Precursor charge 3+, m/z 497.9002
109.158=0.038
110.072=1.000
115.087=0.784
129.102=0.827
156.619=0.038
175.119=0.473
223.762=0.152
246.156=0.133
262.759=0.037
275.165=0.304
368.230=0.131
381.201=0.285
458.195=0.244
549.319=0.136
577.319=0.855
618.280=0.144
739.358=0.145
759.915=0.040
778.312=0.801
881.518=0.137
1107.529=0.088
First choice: RSHPVHC[+57.0215]GEGEAR (prob. 99%)
Formula: C59H94N24O20S
Calculated mass: 1490.6797 Da
Explained intensity: 58%
Cleavages seen: 6 of 12
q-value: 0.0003
Source protein: Fe-S oxidoreductase (PP_0800, Q88PP8)
Residues: 69-81
Organism: Pseudomonas putida
Residues the ladder does not order: R1-H3, P4-V5, G8-E11
Matched peaks:
110.072	imm(H)
577.319	b5
778.312	y7
175.119	y1
381.201	b3
458.195	y8²⁺
618.280	y6
246.156	y2

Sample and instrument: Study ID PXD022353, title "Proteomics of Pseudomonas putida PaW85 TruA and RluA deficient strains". The sample comes from Pseudomonas putida KT2440. Experimental condition: strain: PaW85 (KT2440 isogenic); material: whole cells; genotype: rluA deletion; medium: M9 glucose + casamino acids; time: mid-log phase. Digestion: trypsin. Mass spectrometer used: LTQ Orbitrap XL.